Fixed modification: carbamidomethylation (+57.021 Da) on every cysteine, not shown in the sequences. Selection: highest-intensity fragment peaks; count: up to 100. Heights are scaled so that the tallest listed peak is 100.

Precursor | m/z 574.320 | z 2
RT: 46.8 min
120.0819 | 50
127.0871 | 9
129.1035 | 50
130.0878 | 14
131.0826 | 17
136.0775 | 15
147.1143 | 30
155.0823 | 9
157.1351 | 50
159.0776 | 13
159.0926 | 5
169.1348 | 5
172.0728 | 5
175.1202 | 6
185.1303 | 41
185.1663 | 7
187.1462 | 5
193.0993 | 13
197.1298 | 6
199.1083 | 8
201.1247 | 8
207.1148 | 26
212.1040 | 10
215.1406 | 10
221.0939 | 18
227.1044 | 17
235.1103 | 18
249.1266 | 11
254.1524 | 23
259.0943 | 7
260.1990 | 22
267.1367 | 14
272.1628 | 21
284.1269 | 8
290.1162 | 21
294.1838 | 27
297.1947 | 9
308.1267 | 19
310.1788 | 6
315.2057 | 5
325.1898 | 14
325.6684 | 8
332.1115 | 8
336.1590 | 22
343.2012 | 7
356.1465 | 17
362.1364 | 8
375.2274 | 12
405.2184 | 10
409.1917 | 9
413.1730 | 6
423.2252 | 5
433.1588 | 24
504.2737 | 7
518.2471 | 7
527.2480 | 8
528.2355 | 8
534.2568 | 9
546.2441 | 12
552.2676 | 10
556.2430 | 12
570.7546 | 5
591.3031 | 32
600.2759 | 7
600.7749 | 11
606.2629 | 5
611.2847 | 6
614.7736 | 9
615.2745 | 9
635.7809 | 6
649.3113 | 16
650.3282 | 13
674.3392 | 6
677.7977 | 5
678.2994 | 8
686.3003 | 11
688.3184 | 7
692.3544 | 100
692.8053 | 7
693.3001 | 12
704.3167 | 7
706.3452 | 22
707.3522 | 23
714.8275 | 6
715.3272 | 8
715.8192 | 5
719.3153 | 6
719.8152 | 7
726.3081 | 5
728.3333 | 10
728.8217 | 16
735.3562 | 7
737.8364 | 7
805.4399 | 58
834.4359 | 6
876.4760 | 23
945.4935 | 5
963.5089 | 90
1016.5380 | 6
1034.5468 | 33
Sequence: LASAITSEDLK
Match confidence: firm, 99%
Lower-ranked matches: none found
Modifications: none
Calculated monoisotopic mass: 1146.6132 Da
Explained intensity: 45%
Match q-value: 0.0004
What each peak is:
147.1143 → y1+
260.1990 → y2+
375.2274 → y3+
504.2737 → y4+
591.3031 → y5+
692.3544 → y6+
805.4399 → y7+
876.4760 → y8+
963.5089 → y9+
1034.5468 → y10+
185.1303 → b2+
272.1628 → b3+
343.2012 → b4+
129.1035 → y1-H2O+
130.0878 → y1-NH3+
674.3392 → y6-H2O+
945.4935 → y9-H2O+
1016.5380 → y10-H2O+
254.1524 → b3-H2O+
325.1898 → b4-H2O+
157.1351 → a2+
315.2057 → a4+
332.1115 → int SED
433.1588 → int TSED

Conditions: Peptides were generated by digestion with trypsin. Measured on Orbitrap Fusion Lumos (HCD).